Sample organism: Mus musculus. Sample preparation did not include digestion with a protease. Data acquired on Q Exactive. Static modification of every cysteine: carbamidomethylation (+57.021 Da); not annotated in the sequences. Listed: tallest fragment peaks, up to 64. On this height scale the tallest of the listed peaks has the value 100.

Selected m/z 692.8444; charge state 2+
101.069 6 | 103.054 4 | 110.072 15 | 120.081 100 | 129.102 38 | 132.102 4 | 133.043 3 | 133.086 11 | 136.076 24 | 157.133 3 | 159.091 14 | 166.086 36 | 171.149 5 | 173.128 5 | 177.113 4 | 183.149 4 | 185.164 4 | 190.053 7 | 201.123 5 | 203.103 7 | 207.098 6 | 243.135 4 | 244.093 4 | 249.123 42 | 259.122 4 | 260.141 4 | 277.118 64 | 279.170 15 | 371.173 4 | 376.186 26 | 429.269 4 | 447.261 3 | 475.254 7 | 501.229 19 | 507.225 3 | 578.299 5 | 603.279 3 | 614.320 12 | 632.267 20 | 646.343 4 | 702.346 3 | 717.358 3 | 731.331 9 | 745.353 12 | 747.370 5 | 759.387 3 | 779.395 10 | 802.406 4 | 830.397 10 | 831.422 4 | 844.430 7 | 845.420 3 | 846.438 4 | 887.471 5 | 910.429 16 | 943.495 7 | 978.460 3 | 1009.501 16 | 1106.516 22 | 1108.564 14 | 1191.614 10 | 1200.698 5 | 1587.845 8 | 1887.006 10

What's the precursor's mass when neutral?
1383.674 Da [(m/z − 1.00728) × 2].

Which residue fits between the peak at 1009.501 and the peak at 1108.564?
The spacing of 99.063 matches valine (V), whose residue mass is 99.068.

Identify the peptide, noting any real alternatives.
FEVVMKEDGALF, very strong, 99%

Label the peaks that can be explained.
166.09 (y1), 279.17 (y2), 779.40 (y7), 910.43 (y8), 1009.50 (y9), 1108.56 (y10), 277.12 (b2), 376.19 (b3), 475.25 (b4), 978.46 (b8), 1106.52 (b10), 717.36 (b6-NH3), 845.42 (b7-H2O), 249.12 (a2), 447.26 (a4), 244.09 (internal DGA), 260.14 (internal MK), 120.08 (immonium F)

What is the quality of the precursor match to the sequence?
The calculated m/z comes out at 692.8445, for an error of -0.1 ppm.

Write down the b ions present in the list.
b2, b3, b4, b8 and b10.

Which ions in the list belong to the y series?
y1, y2, y7, y8, y9 and y10.

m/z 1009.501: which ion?
m/z 1009.501 is labelled y9, which refers to the last 9 residues (VMKEDGALF), charge 1+.